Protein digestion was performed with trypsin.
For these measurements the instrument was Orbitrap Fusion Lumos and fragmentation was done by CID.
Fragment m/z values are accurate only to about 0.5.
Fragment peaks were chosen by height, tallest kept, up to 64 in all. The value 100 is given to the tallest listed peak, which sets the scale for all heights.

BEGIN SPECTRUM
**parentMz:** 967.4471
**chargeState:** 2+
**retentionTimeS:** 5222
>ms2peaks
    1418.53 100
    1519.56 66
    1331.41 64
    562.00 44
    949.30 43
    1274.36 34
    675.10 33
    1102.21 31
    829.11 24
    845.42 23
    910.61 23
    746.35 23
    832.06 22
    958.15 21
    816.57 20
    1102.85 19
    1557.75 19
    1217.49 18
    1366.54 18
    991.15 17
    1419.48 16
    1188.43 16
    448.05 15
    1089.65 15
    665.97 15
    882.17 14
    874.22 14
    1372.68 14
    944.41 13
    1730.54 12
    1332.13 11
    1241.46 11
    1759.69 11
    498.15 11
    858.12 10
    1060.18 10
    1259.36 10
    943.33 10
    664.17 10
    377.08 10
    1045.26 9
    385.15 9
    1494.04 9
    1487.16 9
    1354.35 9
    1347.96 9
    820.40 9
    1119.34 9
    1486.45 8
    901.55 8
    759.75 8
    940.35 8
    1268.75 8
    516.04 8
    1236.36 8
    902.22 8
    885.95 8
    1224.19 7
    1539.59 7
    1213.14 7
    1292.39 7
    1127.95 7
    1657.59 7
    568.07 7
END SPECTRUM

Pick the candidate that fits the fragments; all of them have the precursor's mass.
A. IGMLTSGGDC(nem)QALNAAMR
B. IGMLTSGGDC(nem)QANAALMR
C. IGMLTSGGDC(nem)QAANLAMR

The answer is IGMLTSGGDC(nem)QALNAAMR, option A. Tally of matched b and y ions: 25 for A, 19 for B and 21 for C.

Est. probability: 99%
Fragment assignments:
- y3, 377.08
- y4, 448.05
- b5-H2O, 498.15
- b5, 516.04
- y5, 562.00
- y6, 675.10
- y7, 746.35
- b9, 832.06
- y8, 874.22
- prec-H2O++, 958.15
- b10, 1060.18
- y9, 1102.21
- b11, 1188.43
- y10, 1217.49
- b12-H2O, 1241.46
- b12, 1259.36
- y11, 1274.36
- y12, 1331.41
- b13-H2O, 1354.35
- b13, 1372.68
- y13, 1418.53
- y13 iso1, 1419.48
- b14, 1486.45
- y14, 1519.56
- b15-H2O, 1539.59
- b15, 1557.75
- b17, 1759.69